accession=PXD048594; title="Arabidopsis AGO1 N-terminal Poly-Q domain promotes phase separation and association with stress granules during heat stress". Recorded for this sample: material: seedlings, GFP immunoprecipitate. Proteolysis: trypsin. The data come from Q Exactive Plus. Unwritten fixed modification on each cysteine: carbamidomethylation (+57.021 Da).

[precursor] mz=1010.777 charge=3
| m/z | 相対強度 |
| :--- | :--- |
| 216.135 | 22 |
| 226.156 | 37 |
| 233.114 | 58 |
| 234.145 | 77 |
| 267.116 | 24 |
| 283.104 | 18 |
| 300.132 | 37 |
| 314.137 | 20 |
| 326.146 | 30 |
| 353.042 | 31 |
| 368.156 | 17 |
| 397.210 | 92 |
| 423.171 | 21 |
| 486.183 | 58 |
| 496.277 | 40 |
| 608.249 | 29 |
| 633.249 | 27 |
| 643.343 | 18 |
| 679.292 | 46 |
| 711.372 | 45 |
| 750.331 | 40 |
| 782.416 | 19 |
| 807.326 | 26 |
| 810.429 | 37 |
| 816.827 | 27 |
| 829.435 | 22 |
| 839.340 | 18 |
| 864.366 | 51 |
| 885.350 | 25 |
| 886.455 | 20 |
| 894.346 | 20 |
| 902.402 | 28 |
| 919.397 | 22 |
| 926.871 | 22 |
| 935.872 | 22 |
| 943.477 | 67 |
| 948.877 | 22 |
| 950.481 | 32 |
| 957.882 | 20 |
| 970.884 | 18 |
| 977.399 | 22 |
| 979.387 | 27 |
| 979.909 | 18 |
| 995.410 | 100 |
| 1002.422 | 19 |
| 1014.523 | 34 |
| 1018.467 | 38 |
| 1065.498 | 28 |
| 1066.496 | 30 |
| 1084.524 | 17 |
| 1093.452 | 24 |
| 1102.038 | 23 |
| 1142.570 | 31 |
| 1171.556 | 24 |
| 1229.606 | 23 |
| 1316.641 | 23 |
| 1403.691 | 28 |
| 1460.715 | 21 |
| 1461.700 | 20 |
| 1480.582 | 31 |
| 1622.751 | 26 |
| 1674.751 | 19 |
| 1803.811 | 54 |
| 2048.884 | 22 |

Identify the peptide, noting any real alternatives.
MYQGGAAAGGMPTDGDFSSSGAAGGPKIEEVD
Chance of being right: 99%

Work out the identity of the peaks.
233.114 = y2; 267.116 = a2; 314.137 = internal PTD; 423.171 = b3; 486.183 = internal PTDGD; 608.249 = b6; 679.292 = b7; 750.331 = b8; 829.435 = y7; 864.366 = b10; 886.455 = y8; 919.397 = y19 2+; 943.477 = y9; 977.399 = b11-H2O; 995.410 = b11; 1014.523 = y10; 1018.467 = y21 2+; 1142.570 = y12; 1229.606 = y13; 1316.641 = y14; 1403.691 = y15; 1480.582 = b16

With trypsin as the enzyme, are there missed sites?
Uncut after K27; total 1.

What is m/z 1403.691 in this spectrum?
m/z: 1403.691 | Ion: y15 | Description: the last 15 residues (SSSGAAGGPKIEEVD), charge 1+

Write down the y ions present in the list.
y2, y7, y8, y9, y10, y12, y13, y14, y15, y19 and y21.

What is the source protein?
Heat shock 70 kDa protein 5 (HSP70-5, Q9S9N1), residues 615 to 646 (shared; other genes: 1).